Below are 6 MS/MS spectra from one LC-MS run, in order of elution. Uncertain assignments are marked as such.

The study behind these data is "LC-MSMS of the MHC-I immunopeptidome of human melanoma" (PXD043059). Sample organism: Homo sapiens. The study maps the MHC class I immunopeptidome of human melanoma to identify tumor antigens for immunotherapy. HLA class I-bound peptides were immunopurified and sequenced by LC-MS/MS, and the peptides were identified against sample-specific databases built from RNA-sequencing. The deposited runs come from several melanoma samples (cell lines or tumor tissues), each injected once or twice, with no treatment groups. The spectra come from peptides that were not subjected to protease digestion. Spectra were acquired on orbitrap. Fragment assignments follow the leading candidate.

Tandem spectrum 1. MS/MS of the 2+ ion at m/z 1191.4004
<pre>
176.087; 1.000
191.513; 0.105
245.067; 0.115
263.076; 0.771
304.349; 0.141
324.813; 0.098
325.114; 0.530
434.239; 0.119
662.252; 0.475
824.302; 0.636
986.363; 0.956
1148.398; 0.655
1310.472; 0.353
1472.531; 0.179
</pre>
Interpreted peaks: no ion series assigned
Proposed sequence: unknown

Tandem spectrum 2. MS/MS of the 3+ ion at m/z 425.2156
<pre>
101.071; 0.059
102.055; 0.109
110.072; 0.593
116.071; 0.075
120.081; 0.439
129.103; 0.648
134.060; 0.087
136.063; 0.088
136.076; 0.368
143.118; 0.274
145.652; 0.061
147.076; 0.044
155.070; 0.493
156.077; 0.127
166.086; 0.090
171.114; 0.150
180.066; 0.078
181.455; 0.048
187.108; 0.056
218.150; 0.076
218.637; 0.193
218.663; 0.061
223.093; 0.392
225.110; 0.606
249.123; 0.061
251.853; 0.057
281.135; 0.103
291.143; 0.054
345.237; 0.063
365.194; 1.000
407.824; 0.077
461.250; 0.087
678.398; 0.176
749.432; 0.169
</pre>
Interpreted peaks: no ion series assigned
Proposed sequence: unidentified

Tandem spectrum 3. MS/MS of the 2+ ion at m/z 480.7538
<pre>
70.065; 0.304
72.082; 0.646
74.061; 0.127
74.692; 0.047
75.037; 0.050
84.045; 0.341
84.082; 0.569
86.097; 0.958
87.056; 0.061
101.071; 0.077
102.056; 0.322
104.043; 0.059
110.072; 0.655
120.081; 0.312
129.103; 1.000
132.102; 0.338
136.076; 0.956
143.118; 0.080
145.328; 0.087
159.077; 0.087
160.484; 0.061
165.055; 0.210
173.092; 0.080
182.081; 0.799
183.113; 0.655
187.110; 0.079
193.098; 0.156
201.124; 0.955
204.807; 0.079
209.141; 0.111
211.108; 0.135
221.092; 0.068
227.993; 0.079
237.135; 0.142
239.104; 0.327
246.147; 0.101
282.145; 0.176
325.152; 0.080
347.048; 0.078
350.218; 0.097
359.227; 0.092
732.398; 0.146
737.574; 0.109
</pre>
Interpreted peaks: no ion series assigned
Proposed sequence: no reliable match

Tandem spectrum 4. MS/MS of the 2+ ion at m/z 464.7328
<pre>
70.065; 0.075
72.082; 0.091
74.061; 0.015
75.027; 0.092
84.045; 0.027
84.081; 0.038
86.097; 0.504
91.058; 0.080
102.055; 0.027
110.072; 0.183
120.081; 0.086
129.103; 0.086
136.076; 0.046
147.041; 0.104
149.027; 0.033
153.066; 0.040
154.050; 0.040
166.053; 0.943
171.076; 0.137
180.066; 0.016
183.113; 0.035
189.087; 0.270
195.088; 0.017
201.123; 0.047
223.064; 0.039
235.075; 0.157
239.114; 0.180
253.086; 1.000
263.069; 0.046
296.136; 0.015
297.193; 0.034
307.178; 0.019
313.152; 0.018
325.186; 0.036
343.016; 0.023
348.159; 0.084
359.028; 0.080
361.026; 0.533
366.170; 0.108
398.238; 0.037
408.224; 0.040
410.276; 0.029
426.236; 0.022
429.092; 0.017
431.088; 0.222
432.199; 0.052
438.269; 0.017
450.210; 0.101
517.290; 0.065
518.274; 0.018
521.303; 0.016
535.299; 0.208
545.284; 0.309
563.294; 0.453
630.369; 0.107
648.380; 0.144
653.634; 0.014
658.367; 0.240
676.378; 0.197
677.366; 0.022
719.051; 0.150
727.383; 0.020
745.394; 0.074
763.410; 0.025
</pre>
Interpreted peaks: 70.065 is imm. P; 74.061 is imm. T; 86.097 is imm. L/I; 102.055 is y1-CH4SO; 110.072 is imm. H; 166.053 is y1; 183.113 is internal-LS-H2O; 189.087 is y2-CH4SO; 201.123 is internal-LS; 235.075 is y2-H2O; 239.114 is b2; 253.086 is y2; 296.136 is b3; 313.152 is internal-TGPG; 325.186 is internal-GPGL; 348.159 is y3-H2O; 366.170 is y3; 432.199 is b5-H2O; 450.210 is b5; 535.299 is a6; 545.284 is b6-H2O; 563.294 is b6; 648.380 is a7; 658.367 is b7-H2O; 676.378 is b7; 745.394 is b8-H2O; 763.410 is b8
Proposed sequence: HTGPGLLSM(ox) (fair, 75%); or HTGPGILSM(ox) (speculative, 20%)

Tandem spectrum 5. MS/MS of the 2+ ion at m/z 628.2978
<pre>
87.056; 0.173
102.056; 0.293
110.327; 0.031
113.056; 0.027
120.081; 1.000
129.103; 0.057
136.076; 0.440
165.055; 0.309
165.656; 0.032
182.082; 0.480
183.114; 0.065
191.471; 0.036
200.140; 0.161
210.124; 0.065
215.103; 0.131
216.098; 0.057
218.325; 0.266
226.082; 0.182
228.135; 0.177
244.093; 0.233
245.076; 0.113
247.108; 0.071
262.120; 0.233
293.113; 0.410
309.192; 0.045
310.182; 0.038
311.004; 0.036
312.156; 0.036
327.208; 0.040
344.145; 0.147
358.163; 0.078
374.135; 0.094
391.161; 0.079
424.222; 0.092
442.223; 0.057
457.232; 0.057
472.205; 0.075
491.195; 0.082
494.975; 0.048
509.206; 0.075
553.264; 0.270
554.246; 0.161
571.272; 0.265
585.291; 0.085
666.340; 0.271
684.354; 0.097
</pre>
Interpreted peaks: 87.056 is imm. N; 102.056 is imm. E; 120.081 is imm. F; 136.076 is imm. Y; 182.082 is y1; 200.140 is a2; 210.124 is b2-H2O; 215.103 is internal-VD; 216.098 is internal-NE-CO; 226.082 is internal-NE-H2O; 228.135 is b2; 244.093 is internal-NE; 245.076 is internal-DE; 262.120 is internal-FN; 293.113 is y2-H2O; 309.192 is b3-H2O; 310.182 is b3-NH3; 327.208 is b3; 344.145 is internal-VDE; 358.163 is internal-DEI; 391.161 is internal-FNE; 424.222 is b4-H2O; 442.223 is b4; 457.232 is internal-VDEI; 553.264 is b5-H2O; 554.246 is b5-NH3; 571.272 is b5; 666.340 is b6-H2O; 684.354 is b6
Proposed sequence: QVVDEIFNEY (good, 95%)
Modifications: none
Matched intensity: 80%
Bonds covered: 6 of 9
Taxon: Homo sapiens
Residues the ladder does not order: Q1-V2, F7-E9

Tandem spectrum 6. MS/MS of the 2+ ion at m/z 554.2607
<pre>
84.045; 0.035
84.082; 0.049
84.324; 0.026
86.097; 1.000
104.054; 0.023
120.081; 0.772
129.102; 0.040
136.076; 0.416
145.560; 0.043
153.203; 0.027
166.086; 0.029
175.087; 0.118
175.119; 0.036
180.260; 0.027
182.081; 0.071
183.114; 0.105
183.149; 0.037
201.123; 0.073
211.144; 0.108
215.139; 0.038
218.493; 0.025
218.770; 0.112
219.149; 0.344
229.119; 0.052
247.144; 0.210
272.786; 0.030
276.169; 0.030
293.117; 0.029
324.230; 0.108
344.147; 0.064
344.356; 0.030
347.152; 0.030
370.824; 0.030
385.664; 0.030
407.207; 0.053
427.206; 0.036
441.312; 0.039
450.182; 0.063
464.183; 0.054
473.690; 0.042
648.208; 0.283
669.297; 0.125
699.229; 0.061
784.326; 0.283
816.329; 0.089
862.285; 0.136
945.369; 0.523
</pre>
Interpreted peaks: no ion series assigned
Proposed sequence: unidentified